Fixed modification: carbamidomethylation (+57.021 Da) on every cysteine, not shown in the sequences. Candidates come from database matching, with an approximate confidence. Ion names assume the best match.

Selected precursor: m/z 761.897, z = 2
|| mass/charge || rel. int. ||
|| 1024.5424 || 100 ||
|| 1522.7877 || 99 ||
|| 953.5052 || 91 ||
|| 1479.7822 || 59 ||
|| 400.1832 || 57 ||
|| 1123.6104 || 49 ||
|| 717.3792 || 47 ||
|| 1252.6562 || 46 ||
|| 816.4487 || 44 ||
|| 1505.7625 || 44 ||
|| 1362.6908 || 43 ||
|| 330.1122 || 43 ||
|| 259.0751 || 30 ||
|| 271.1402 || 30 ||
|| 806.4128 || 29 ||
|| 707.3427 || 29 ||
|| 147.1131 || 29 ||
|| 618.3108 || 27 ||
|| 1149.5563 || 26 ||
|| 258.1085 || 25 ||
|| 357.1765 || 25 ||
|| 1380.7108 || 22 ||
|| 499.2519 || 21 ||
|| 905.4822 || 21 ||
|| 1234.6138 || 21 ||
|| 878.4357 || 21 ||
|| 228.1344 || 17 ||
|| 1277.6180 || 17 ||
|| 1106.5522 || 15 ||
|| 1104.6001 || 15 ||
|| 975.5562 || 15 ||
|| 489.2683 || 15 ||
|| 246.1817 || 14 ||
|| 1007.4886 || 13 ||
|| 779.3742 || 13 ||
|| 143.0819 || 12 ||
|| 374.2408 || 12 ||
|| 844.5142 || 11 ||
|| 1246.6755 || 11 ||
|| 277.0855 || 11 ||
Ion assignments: 147.11 is y1 +K, 246.18 is y2 +V, 374.24 is y3 +Q, 489.27 is y4 +D, 618.31 is y5 +E, 717.38 is y6 +V, 816.45 is y7 +V, 953.51 is y8 +H, 1024.54 is y9 +A, 1123.61 is y10 +V, 1252.66 is y11 +E, 1380.71 is y12 +Q, 143.08 is b1 +(+43.01)-V, 271.14 is b2 +Q, 400.18 is b3 +E, 499.25 is b4 +V, 707.34 is b6 +AH, 806.41 is b7 +V, 905.48 is b8 +V, 1149.56 is b10 +ED, 1277.62 is b11 +Q, 1362.69 is y12-18, 1522.79 is precursor, 228.13 is QV internal, 258.11 is QE internal, 357.18 is QEV internal
Best hit: (+43.01)-VQEVAHVVEDQVK
Probability: 0.90
Molecular formula: C65H107N19O23 | From protein: Perilipin-4-like isoform X1 (LOC113502218, A0A7E5WFK9) | Position in protein: 35-47 | Organism: Trichoplusia ni

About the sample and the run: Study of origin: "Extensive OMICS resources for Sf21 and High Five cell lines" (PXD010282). Organisms in this study: Spodoptera frugiperda and Trichoplusia ni. Proteogenomic resource study building genome assemblies and gene predictions for the insect cell lines Sf21 (Spodoptera frugiperda) and High Five (Trichoplusia ni). Deep proteomes of each cell line were acquired to validate predicted genes; there is no experimental treatment. Conditions of this sample: strain: High Five; material: cells; extract: tryptic peptides, high pH reversed-phase prefractionated; method: MaxQuant Andromeda peak list, HCD FTMS. The proteins underwent trypsin digestion. Where isotope peaks gave a fragment's charge, it was converted to its singly charged m/z.